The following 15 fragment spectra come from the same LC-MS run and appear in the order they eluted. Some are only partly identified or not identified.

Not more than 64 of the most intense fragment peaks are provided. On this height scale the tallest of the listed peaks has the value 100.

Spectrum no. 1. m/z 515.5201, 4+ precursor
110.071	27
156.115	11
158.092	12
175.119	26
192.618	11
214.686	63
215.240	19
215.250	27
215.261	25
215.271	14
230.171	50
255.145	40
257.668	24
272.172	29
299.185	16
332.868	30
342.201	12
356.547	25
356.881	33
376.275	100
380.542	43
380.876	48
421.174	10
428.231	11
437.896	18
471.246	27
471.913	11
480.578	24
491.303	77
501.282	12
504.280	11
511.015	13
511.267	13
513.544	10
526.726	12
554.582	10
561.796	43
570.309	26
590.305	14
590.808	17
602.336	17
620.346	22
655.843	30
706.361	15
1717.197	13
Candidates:
1. [TMT6plex]-QRQPREDGNEEDK[TMT6plex] [0.95]
Molecular formula: C78[13C]8H141N25[15N]2O31
Cleavages seen: 8 of 12
Protein match: Y-box-binding protein 1 (YBX1, P67809)
Protein positions: 252-264
Fragment assignments:
m/z 376.275: y_1
m/z 491.303: y_2
m/z 230.171: whole tag
m/z 380.876: b_7+++ isotope
m/z 380.542: b_7+++
m/z 561.796: b_7-NH3++
m/z 655.843: b_9++
m/z 570.309: b_7++
m/z 480.578: b_10+++
m/z 257.668: b_2++
m/z 620.346: y_3
m/z 590.808: b_8-NH3++ isotope
m/z 602.336: y_3-H2O
m/z 299.185: b_5+++
m/z 590.305: b_8-NH3++
m/z 511.015: precursor-H2O++++
m/z 511.267: precursor-NH3++++
m/z 342.201: b_6+++
m/z 504.280: b_6-NH3++

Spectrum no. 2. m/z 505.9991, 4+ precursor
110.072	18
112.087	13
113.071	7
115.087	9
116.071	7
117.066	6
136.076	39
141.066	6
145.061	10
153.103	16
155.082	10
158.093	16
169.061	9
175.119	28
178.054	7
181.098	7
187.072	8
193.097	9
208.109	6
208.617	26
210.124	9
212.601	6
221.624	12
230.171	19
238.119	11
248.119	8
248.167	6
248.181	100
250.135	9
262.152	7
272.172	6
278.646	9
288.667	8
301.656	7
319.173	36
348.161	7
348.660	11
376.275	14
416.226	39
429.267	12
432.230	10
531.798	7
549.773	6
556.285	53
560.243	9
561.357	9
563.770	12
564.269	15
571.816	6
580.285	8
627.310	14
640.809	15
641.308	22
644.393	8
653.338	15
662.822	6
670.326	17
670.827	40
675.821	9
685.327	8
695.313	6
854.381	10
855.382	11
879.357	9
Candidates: no confident match

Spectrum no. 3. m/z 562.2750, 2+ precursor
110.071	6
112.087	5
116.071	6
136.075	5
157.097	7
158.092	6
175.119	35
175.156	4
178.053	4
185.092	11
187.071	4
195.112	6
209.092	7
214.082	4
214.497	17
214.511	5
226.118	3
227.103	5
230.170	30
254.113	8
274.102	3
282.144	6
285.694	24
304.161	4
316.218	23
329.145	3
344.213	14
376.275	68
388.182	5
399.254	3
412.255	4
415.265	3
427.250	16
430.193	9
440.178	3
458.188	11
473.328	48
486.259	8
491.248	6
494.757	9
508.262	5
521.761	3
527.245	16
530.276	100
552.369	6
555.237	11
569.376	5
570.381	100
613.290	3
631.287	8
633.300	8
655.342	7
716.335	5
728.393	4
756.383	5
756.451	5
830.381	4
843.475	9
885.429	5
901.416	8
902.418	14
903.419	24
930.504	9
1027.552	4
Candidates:
1. [TMT6plex]-NM[Oxidation]PMTER [0.55]
Fragment assignments:
m/z 530.276: precursor-CH4SO++
m/z 175.119: y_1
m/z 230.170: whole tag
m/z 316.218: a_1
m/z 427.250: b_2-CH4SO
m/z 344.213: b_1
m/z 633.300: y_5
m/z 655.342: b_4-CH4SO
m/z 491.248: b_2
m/z 158.092: y_1-NH3
m/z 112.087: imm. R-NH3
m/z 885.429: b_6-CH4SO
m/z 388.182: y_3-NH3
m/z 716.335: y_6-CH4SO
m/z 304.161: y_2

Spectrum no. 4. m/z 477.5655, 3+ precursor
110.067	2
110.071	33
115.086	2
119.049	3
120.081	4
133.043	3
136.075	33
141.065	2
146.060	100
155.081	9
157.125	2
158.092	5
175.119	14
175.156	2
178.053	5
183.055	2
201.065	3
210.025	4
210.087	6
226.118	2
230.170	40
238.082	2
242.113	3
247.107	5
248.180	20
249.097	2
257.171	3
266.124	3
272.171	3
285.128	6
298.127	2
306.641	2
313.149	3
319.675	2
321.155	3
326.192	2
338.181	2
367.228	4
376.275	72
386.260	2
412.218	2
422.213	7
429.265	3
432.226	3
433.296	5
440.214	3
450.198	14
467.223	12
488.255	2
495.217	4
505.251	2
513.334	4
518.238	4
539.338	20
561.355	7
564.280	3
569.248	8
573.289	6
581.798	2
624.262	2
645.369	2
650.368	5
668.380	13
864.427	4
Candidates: no peptide assigned

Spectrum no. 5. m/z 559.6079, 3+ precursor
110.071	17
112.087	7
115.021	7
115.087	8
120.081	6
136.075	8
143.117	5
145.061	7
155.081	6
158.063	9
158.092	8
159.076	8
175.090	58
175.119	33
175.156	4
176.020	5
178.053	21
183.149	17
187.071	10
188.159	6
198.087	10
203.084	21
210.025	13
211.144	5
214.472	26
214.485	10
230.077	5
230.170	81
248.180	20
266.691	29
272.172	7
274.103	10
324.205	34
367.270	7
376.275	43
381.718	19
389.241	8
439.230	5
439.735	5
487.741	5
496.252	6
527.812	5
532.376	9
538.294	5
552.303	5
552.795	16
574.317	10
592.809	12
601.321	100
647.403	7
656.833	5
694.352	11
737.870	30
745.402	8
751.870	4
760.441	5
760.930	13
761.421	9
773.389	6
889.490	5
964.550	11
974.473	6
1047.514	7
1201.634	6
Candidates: not identified

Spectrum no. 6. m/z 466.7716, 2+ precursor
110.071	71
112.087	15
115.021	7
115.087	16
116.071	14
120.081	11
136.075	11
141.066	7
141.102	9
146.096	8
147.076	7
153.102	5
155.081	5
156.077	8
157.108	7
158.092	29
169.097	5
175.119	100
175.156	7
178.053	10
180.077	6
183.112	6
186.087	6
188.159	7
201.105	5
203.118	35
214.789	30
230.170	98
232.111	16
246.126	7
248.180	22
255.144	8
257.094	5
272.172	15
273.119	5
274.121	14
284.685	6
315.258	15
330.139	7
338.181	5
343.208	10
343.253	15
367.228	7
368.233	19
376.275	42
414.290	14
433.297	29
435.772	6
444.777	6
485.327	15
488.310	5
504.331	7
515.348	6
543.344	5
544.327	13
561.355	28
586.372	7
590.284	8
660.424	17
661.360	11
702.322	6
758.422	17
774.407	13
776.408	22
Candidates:
1. [TMT6plex]-LAATGDR [0.45]
Fragment assignments:
m/z 175.119: y_1
m/z 230.170: whole tag
m/z 158.092: y_1-NH3
m/z 758.422: b_6
m/z 343.253: b_1
m/z 112.087: imm. R-NH3
m/z 315.258: a_1
m/z 485.327: b_3
m/z 414.290: b_2
m/z 590.284: y_6
m/z 586.372: b_4
m/z 157.108: y_1-H2O
m/z 330.139: y_3-NH3
m/z 273.119: y_2-NH3

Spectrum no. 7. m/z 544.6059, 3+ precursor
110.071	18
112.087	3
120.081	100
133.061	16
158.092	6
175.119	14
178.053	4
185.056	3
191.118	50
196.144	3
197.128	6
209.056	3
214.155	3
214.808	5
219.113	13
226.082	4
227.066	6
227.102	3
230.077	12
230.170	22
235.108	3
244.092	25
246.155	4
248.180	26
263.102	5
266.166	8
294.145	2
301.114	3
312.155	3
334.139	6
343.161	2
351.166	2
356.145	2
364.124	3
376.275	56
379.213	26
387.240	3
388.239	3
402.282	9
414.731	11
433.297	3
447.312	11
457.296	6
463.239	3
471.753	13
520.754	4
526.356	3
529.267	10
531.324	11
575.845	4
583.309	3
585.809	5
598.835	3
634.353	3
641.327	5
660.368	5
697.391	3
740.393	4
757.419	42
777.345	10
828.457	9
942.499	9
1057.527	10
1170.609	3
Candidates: none found

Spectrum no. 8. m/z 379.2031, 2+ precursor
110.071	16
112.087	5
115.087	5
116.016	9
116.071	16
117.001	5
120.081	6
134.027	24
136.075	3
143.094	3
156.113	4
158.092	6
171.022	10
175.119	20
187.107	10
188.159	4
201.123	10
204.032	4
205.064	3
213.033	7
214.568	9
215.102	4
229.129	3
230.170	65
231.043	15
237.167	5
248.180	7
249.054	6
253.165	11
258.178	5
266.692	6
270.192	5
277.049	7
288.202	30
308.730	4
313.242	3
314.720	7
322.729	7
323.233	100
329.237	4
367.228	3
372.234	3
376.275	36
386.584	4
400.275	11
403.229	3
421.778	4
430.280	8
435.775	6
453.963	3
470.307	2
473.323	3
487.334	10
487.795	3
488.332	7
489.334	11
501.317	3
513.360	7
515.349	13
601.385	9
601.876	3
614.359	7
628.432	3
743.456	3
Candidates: not identified

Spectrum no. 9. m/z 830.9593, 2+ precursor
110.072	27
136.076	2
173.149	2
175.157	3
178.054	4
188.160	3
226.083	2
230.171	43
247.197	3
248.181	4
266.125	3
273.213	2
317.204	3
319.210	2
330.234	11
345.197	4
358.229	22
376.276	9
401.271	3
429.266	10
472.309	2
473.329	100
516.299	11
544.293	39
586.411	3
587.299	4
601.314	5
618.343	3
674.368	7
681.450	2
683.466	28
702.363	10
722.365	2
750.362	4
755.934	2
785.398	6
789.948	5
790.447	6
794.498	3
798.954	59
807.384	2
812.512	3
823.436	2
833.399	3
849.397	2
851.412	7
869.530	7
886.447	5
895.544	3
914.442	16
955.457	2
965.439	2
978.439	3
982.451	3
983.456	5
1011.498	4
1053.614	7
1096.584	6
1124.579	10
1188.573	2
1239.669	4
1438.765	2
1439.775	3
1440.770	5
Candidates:
1. [TMT6plex]-QADGTM[Oxidation]EPLPK[TMT6plex] [0.90]
Molecular formula: C66[13C]8H123N15[15N]2O23S
Cleavages seen: 10 of 10
Fragment assignments:
m/z 473.329: y_2
m/z 798.954: precursor-CH4SO++
m/z 230.171: whole tag
m/z 544.293: b_3
m/z 683.466: y_4
m/z 358.229: b_1
m/z 914.442: b_7-CH4SO
m/z 516.299: a_3
m/z 330.234: a_1
m/z 702.363: b_5
m/z 1124.579: b_9-CH4SO
m/z 429.266: b_2
m/z 376.276: y_1
m/z 1053.614: y_8-CH4SO
m/z 674.368: a_5
m/z 785.398: b_6-CH4SO
m/z 601.314: b_4
m/z 1011.498: b_8-CH4SO
m/z 401.271: a_2
m/z 812.512: y_5
m/z 978.439: b_7
m/z 586.411: y_3
m/z 794.498: y_5-H2O
m/z 895.544: y_6-CH4SO
m/z 1188.573: b_9
m/z 849.397: b_6

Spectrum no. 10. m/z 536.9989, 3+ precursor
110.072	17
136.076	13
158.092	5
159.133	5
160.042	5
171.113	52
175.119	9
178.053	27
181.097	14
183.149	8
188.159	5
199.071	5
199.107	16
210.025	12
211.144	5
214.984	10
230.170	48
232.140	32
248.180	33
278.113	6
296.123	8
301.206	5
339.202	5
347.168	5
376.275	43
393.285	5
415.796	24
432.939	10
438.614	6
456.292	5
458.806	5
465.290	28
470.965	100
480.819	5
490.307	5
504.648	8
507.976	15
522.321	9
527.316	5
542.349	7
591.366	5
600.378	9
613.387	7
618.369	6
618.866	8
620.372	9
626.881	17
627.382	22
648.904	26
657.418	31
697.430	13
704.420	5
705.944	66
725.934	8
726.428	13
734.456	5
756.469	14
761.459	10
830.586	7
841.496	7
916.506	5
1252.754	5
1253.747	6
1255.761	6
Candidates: not identified

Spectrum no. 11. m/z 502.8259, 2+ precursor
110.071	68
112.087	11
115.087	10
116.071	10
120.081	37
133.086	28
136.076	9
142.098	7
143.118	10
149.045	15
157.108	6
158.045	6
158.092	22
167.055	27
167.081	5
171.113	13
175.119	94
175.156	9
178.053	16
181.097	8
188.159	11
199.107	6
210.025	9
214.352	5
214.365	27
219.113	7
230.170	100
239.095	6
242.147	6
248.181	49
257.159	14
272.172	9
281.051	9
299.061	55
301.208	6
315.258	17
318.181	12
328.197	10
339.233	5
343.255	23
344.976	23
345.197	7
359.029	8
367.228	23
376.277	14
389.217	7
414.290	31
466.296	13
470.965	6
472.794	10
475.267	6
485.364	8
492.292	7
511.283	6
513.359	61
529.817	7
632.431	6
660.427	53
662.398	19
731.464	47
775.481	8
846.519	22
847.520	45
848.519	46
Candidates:
1. [TMT6plex]-LAVFAVR [0.80]
Fragment assignments:
m/z 230.170: whole tag
m/z 175.119: y_1
m/z 513.359: b_3
m/z 660.427: b_4
m/z 731.464: b_5
m/z 120.081: imm. F
m/z 414.290: b_2
m/z 343.255: b_1
m/z 158.092: y_1-NH3
m/z 662.398: y_6
m/z 315.258: a_1
m/z 257.159: y_2-NH3
m/z 318.181: int. AVF
m/z 112.087: imm. R-NH3
m/z 328.197: y_3-NH3
m/z 485.364: a_3
m/z 389.217: int. AVFA
m/z 492.292: y_4
m/z 632.431: a_4
m/z 475.267: y_4-NH3
m/z 157.108: y_1-H2O

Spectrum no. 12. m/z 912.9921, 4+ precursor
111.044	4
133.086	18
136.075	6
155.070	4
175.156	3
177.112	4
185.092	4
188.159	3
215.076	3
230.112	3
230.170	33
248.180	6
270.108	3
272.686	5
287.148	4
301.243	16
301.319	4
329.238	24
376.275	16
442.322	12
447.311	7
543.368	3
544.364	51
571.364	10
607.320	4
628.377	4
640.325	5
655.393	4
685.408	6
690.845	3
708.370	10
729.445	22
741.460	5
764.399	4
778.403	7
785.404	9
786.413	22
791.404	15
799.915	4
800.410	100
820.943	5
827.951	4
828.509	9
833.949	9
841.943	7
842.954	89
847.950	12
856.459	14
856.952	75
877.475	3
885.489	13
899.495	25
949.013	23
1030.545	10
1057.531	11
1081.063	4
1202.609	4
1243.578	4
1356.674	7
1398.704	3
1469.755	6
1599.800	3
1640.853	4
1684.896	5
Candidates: no peptide assigned

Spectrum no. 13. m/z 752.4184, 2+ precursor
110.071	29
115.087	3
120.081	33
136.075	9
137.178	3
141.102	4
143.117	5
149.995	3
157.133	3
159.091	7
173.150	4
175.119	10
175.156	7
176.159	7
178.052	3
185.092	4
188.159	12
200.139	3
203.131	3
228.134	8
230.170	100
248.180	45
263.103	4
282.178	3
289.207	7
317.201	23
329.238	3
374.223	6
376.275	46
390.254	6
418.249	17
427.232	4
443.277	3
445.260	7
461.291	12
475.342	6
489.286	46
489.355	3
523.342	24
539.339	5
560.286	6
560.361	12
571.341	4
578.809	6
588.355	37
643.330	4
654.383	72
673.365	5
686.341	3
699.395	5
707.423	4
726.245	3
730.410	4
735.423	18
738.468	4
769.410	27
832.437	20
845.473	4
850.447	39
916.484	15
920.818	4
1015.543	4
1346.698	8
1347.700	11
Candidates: unknown

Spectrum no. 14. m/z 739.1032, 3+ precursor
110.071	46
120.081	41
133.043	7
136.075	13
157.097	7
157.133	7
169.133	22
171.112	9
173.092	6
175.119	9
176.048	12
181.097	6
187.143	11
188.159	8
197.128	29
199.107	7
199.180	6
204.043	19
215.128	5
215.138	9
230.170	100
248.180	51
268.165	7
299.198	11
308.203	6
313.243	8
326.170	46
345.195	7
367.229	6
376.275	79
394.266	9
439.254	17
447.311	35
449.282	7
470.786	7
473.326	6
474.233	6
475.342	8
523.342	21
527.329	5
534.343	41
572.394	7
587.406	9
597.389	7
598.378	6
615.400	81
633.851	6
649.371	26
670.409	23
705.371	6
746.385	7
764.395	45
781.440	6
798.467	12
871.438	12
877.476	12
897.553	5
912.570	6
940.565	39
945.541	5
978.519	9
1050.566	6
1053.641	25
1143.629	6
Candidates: unassigned

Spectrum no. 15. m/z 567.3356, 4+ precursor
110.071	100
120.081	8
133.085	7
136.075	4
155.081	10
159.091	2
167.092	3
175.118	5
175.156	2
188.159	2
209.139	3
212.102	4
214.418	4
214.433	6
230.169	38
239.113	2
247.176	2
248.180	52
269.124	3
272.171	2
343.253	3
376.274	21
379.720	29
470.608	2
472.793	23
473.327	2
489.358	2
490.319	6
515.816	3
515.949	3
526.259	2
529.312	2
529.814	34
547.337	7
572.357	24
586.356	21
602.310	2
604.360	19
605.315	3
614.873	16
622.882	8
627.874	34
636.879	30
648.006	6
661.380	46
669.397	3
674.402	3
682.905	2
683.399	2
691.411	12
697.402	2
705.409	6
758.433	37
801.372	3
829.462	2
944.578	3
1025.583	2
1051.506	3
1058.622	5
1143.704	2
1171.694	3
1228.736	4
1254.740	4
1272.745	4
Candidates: unassigned

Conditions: Proteins were cut into peptides with trypsin.